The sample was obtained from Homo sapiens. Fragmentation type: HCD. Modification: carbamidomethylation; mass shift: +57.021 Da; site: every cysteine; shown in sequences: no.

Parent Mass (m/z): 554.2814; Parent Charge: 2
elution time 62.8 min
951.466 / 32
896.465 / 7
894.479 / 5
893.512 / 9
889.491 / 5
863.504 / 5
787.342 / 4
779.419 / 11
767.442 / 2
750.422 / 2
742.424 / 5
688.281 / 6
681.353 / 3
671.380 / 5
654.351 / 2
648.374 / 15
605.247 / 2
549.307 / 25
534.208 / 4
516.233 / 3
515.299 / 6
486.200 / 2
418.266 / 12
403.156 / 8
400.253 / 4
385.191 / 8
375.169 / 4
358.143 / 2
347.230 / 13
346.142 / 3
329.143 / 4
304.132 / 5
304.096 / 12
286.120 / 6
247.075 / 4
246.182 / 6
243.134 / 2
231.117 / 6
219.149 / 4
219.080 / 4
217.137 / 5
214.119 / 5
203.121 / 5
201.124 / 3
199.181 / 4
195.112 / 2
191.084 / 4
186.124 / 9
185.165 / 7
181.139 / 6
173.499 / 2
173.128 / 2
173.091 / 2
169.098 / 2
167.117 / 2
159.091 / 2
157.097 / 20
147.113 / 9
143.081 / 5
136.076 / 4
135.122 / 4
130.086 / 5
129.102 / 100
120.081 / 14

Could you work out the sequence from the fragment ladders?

The precursor has m/z 554.2814 and charge 2+, which gives a neutral mass of 1106.548 Da.

y series read C-terminus first; origin at water plus a proton (19.018):
y1 147.113: +128.095 = K
y2 246.182: +99.069 = V
y3 347.230: +101.048 = T
y4 418.266: +71.036 = A
y5 549.307: +131.041 = M
y6 648.374: +99.067 = V
y7 779.419: +131.045 = M
y9 951.466: +172.047 = a gap, perhaps D + G
Remaining mass between the last y ion and MH+: 156.09 = a gap, perhaps R, or G + V

We read the b series from the N-terminus, starting from a proton (1.007):
b? 157.097: +156.090 = a gap, perhaps R, or G + V
b? 214.119: +57.022 = G
b? 329.143: +115.024 = D

So far the sequence reads <156.090>GDMVMATVK, with masses in place of the unread parts.

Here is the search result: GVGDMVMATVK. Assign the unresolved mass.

156.090 = GV (calculated 156.090)
The peptide's calculated mass is 1106.546 Da.

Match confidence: almost certain
Peak assignments: a2 129.10, y1-NH3 130.09, y1 147.11, b2 157.10, int(AT) 173.09, int(TV-CO) 173.13, a3 186.12, int(TV) 201.12, int(MV-CO) 203.12, b3 214.12, int(DM-CO) 219.08, int(MV) 231.12, y2 246.18, int(DM) 247.08, int(MAT-H2O) 286.12, int(GDM) 304.10, int(MAT) 304.13, b4 329.14, int(DMV) 346.14, y3 347.23, y4-H2O 400.25, y4 418.27, y5 549.31, y6 648.37, y7 779.42, y9 951.47